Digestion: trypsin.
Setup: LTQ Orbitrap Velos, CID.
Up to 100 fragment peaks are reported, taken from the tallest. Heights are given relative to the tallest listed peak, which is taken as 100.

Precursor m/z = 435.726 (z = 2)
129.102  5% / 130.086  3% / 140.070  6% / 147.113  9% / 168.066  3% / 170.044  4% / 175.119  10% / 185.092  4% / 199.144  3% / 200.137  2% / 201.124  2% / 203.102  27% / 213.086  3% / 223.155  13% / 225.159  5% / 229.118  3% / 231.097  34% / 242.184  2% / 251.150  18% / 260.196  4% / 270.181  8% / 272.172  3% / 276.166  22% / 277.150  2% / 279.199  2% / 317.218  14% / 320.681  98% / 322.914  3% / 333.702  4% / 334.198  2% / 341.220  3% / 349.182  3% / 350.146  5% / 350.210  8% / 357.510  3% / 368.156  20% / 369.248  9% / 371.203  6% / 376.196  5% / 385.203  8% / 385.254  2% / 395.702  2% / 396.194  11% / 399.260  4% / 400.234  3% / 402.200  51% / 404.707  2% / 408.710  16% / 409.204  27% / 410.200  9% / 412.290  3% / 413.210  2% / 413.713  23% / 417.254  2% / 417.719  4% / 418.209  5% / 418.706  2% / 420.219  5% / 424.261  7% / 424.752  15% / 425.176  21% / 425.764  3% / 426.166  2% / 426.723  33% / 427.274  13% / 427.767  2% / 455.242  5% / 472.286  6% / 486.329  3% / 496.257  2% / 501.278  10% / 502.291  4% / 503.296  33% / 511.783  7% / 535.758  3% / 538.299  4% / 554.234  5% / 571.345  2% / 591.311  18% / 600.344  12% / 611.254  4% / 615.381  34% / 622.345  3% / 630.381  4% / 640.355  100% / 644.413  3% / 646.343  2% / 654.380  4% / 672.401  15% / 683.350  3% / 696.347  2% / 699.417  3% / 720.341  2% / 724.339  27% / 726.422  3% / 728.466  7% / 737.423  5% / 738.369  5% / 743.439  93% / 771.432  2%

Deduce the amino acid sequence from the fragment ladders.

Precursor m/z 435.726 at 2+ works out to 869.437 Da neutral mass.

The y ladder begins at 19.018 (water plus a proton) and is read from the C-terminus:
y1 147.113: +128.095 = K
y2 260.196: +113.083 = L/I
y3 317.218: +57.022 = G
y4 503.296: +186.078 = W
y5 640.355: +137.059 = H
The gap from the last y ion to the whole peptide (MH+) is 230.09, which corresponds to a gap that fits E + T, or M + V (order open)

b series, read from the N-terminus, starting from a proton (1.007):
b2 231.097: +230.090 = a gap that fits E + T, or M + V (order open)
b3 368.156: +137.059 = H
b4 554.234: +186.078 = W
b5 611.254: +57.020 = G
b6 724.339: +113.085 = L/I
Between the last b ion and the whole peptide (MH+ - H2O): 128.10 = K

So far the sequence reads [230.090 Da]HWGLK, with masses in place of the unread parts. L stands for leucine or isoleucine, which have the same mass.

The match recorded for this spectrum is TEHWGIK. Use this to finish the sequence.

TE weighs 230.090, for the gap of 230.090.
Total: 869.440 Da calculated, 869.437 Da from the precursor.

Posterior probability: 99%
Peak identities: 129.10: y_1-H2O | 130.09: y_1-NH3 | 147.11: y_1 | 203.10: a_2 | 213.09: b_2-H2O | 231.10: b_2 | 242.18: y_2-H2O | 260.20: y_2 | 317.22: y_3 | 320.68: y_5^2 | 350.15: b_3-H2O | 368.16: b_3 | 376.20: y_6-H2O^2 | 385.20: y_6^2 | 426.72: p-H2O^2 | 503.30: y_4 | 554.23: b_4 | 611.25: b_5 | 640.36: y_5 | 696.35: a_6 | 724.34: b_6